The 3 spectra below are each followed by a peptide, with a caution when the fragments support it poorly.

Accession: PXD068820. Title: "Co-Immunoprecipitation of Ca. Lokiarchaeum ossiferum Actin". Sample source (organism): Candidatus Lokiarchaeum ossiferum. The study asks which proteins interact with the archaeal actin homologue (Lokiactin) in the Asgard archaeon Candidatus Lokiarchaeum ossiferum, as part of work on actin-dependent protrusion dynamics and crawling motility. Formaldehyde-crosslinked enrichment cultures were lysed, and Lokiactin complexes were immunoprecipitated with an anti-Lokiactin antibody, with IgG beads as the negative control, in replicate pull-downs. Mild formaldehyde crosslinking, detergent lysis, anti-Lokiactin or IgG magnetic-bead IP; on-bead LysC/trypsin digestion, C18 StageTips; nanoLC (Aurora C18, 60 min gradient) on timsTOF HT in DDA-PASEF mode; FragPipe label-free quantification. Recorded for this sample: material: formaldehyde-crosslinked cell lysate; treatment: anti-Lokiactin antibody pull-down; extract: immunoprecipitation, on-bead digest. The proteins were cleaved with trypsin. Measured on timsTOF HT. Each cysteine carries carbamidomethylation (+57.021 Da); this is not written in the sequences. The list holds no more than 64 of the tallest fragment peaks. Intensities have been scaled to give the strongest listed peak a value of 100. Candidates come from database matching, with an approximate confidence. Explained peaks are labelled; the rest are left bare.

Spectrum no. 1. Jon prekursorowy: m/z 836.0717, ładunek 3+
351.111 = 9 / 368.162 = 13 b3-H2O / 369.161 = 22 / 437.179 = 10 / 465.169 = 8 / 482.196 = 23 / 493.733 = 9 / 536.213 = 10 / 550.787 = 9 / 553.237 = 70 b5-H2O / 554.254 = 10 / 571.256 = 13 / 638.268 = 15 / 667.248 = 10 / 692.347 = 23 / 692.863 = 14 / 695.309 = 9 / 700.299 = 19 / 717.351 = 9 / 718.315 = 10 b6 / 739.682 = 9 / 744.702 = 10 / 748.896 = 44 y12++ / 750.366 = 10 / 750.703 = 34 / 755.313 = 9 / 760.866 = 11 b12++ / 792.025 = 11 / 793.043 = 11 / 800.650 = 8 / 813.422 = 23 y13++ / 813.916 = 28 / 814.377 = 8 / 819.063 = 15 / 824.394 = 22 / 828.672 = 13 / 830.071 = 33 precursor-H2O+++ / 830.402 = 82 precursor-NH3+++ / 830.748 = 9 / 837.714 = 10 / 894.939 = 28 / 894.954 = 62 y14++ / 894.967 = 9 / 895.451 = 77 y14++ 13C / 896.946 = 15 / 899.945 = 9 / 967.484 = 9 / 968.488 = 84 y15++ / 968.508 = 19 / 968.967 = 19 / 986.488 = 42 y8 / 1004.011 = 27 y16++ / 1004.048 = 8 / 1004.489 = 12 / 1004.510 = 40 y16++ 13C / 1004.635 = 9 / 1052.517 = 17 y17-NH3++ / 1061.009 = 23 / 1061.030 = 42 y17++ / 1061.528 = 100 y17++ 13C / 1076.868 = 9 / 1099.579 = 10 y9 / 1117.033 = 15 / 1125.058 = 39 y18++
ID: EQQNAFYEIFHLPNLTEEQR 75%; or none of these 25%
Neutral mass: 2505.193 Da

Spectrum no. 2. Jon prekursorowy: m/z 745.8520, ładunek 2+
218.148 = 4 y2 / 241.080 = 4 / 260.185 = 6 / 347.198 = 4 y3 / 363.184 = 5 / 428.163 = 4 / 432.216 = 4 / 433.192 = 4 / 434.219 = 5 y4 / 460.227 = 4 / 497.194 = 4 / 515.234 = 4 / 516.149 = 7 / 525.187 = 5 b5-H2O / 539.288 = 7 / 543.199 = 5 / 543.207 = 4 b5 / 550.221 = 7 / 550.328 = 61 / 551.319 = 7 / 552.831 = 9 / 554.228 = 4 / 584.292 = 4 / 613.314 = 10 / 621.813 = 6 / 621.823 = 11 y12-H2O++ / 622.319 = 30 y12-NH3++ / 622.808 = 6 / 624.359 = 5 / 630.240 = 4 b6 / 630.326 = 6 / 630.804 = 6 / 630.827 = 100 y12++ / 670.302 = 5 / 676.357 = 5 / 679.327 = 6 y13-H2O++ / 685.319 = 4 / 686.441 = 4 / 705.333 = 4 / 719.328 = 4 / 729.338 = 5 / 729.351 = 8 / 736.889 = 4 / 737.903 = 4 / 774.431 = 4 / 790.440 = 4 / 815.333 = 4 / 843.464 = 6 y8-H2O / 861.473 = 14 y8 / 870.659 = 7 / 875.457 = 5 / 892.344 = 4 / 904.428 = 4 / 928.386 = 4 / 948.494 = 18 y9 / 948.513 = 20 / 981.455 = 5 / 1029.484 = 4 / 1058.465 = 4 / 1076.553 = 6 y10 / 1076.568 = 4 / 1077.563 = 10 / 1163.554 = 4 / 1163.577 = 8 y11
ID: DDPSQSTNVLSEAK 75%; or none of these 25%
Neutral mass: 1489.689 Da

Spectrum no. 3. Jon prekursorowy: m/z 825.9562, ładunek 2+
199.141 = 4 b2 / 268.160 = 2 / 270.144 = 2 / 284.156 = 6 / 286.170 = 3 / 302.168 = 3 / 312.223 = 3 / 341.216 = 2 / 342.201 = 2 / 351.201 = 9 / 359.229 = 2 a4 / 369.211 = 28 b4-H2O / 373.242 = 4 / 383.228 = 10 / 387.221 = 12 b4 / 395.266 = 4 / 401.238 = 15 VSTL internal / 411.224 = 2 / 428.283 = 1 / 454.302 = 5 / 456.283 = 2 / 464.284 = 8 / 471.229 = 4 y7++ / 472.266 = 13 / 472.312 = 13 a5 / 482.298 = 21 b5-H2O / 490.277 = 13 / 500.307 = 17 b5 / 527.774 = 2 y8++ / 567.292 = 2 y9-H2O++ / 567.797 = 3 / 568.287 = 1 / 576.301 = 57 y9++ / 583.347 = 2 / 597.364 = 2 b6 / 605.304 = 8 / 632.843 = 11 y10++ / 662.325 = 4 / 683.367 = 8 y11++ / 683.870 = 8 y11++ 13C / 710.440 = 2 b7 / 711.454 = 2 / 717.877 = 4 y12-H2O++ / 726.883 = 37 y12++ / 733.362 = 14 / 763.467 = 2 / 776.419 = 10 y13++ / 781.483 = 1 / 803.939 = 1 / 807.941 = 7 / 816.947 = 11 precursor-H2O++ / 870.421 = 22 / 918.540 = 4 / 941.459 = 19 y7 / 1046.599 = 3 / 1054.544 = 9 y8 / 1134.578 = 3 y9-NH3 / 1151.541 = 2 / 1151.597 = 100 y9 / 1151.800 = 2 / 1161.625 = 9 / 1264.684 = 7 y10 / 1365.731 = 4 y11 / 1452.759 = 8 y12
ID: VVSTLPISHQDWLR 75%; or none of these 25%
Neutral mass: 1649.898 Da